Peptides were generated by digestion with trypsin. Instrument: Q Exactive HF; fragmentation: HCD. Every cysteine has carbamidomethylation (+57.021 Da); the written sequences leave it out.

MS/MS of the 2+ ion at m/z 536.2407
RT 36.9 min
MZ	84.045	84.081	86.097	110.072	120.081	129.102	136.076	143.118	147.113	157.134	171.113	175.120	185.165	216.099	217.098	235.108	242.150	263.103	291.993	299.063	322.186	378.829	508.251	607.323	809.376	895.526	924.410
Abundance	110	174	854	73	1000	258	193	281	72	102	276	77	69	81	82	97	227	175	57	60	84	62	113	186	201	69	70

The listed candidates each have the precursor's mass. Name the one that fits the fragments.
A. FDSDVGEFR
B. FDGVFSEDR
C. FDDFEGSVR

A, sequence FDSDVGEFR. Series b and y, matched ions: 7 for A, 4 for B and 4 for C.

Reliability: 0.99
Annotation: {"120.081": "F immonium", "809.376": "y7", "607.323": "y5", "263.103": "b2", "508.251": "y4", "84.045": "E-H2O immonium", "235.108": "a2", "322.186": "y2", "175.120": "y1", "924.410": "y8"}